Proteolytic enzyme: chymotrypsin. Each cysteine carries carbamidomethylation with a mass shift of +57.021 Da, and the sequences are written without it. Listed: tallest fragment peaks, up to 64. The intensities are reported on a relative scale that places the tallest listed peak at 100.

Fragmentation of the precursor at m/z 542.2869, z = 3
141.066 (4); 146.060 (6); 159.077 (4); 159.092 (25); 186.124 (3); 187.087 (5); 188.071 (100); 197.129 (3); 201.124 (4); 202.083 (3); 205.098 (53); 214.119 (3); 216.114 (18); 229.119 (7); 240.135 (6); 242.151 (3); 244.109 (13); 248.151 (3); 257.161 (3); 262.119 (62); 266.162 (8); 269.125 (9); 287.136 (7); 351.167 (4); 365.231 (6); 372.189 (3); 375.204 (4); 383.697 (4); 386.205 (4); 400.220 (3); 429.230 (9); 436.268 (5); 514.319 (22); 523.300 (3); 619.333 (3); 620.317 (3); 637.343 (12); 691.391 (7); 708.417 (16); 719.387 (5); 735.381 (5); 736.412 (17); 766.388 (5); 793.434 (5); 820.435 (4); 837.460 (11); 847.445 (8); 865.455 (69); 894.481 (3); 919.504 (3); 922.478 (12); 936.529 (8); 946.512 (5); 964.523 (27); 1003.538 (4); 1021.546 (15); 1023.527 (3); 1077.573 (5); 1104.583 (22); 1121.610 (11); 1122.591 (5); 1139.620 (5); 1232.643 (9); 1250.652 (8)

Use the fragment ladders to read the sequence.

The precursor m/z of 542.2869 at charge 3+ translates to a neutral mass of 1623.839 Da.

Here is the y series, read from the C-terminus and starting from water plus a proton (19.018):
y1 205.098: +186.080 = W
y2 262.119: +57.021 = G
y3 375.204: +113.085 = L/I
MH+ minus the last y ion: 1249.64 = a gap, not read here

For the b series, read from the N-terminus and start from a proton (1.007):
b2 266.162: +265.155 = a gap that fits H + K (order open)
b3 365.231: +99.069 = V
b4 436.268: +71.037 = A
b5 523.300: +87.032 = S
b6 637.343: +114.043 = N
b7 736.412: +99.069 = V
b8 865.455: +129.043 = E
b9 964.523: +99.068 = V
b10 1021.546: +57.023 = G
b11 1122.591: +101.045 = T
b12 1250.652: +128.061 = Q
Last b ion to whole peptide (MH+, less water): 356.18 = a gap, not read here

Putting the steps together: <gap 265.155>VASNVEVGTQLGW. This is not a full sequence. L = Leu or Ile.

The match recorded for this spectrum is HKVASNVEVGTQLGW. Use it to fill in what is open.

Gap 265.155 -> HK (265.154)
Calculated mass 1623.837 Da; observed 1623.839 Da.

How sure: confident, 99%
Peak annotations:
141.066 → internal AS-H2O
159.077 → internal AS
159.092 → immonium W
186.124 → internal NV-CO
187.087 → y_1-H2O
201.124 → internal VE-CO
202.083 → internal SN
205.098 → y_1
214.119 → internal NV
229.119 → internal VE
242.151 → internal QL
244.109 → y_2-H2O
248.151 → b_2-H2O
262.119 → y_2
266.162 → b_2
269.125 → internal GTQ-H2O
287.136 → internal GTQ
365.231 → b_3
372.189 → internal VASN
375.204 → y_3
386.205 → internal VGTQ
400.220 → internal GTQL
436.268 → b_4
523.300 → b_5
619.333 → b_6-H2O
620.317 → b_6-NH3
637.343 → b_6
708.417 → a_7
719.387 → b_7-NH3
736.412 → b_7
837.460 → a_8
847.445 → b_8-H2O
865.455 → b_8
936.529 → a_9
946.512 → b_9-H2O
964.523 → b_9
1003.538 → b_10-H2O
1021.546 → b_10
1104.583 → b_11-H2O
1122.591 → b_11
1232.643 → b_12-H2O
1250.652 → b_12